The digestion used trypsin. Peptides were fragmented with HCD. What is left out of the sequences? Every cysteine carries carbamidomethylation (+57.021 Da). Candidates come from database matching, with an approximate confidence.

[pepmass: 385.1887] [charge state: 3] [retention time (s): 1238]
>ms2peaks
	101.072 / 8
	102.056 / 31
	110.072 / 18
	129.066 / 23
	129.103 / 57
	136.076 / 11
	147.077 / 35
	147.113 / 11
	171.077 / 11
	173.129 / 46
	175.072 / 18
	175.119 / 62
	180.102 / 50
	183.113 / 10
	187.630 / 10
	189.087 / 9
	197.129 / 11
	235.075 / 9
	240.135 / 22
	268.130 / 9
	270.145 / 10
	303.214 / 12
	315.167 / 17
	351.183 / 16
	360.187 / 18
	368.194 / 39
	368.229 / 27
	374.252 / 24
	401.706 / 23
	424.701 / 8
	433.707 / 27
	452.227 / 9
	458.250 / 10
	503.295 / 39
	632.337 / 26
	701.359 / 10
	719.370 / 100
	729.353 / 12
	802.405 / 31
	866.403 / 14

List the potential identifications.
SSLM(+15.99)SEEAKR, probability 99%

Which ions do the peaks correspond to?
mz,ion
175.119,y(1)
303.214,y(2)
374.252,y(3)
187.630,y(3)^2+
503.295,y(4)
632.337,y(5)
719.370,y(6)
360.187,y(6)^2+
866.403,y(7)
433.707,y(7)^2+
175.072,b(2)
701.359,y(6)-18
351.183,y(6)-18^2+
802.405,y(7)-64
401.706,y(7)-64^2+
424.701,y(7)-18^2+
270.145,b(3)-18
147.077,a(2)
235.075,int M(+15.99)S
102.056,Imm-E